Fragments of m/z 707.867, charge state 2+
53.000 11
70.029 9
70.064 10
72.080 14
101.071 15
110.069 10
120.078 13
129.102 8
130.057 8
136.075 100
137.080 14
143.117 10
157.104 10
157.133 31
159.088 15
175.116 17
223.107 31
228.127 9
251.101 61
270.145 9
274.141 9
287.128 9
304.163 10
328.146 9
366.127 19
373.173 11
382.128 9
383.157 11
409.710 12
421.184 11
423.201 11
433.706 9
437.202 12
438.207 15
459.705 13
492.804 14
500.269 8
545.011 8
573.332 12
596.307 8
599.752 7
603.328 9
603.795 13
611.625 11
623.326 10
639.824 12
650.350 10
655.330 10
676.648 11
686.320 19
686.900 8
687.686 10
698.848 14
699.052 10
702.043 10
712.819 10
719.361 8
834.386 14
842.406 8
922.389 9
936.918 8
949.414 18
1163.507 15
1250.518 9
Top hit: DRQDVIDLVGER
ID confidence: probable, 90%
Matched intensity: 12%; Backbone bonds with an ion: 4 of 11; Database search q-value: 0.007; From protein: Protein-export membrane protein SecD (secD, I3R6A1); Location: 181-192; Taxon: Haloferax mediterranei; Residues whose order the peaks leave open: R2-D7, L8-G10
Assigned peaks:
53.000 11 ?
70.029 9 ?
70.064 10 ?
72.080 14 immonium V
101.071 15 immonium Q
110.069 10 ?
120.078 13 ?
129.102 8 ?
130.057 8 ?
136.075 100 ?
137.080 14 ?
143.117 10 ?
157.104 10 ?
157.133 31 ?
159.088 15 ?
175.116 17 y1
223.107 31 ?
228.127 9 ?
251.101 61 ?
270.145 9 ?
274.141 9 ?
287.128 9 y2-NH3
304.163 10 y2
328.146 9 ?
366.127 19 ?
373.173 11 ?
382.128 9 ?
383.157 11 ?
409.710 12 ?
421.184 11 ?
423.201 11 ?
433.706 9 ?
437.202 12 ?
438.207 15 ?
459.705 13 ?
492.804 14 ?
500.269 8 ?
545.011 8 ?
573.332 12 y5
596.307 8 ?
599.752 7 ?
603.328 9 ?
603.795 13 ?
611.625 11 ?
623.326 10 ?
639.824 12 ?
650.350 10 y11++
655.330 10 ?
676.648 11 ?
686.320 19 ?
686.900 8 ?
687.686 10 ?
698.848 14 prec-H2O++
699.052 10 ?
702.043 10 ?
712.819 10 ?
719.361 8 ?
834.386 14 ?
842.406 8 b7
922.389 9 ?
936.918 8 ?
949.414 18 ?
1163.507 15 ?
1250.518 9 ?

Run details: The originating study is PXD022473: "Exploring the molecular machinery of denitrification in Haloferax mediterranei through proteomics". Sample origin: Haloferax mediterranei ATCC 33500. Sample details: strain: R-4 (ATCC 33500); material: membrane fraction (detergent micelles); genotype: wild type; treatment: anaerobic with 50 mM nitrate (denitrifying); time: 6 days anaerobic incubation; medium: 20% salt water with 0.5% yeast extract; extract: Triton X-100 solubilised membrane proteins; method: reversed-phase peptide LC, positive ESI QTOF, Auto MS/MS. Protease used: trypsin. Frag. method: CID.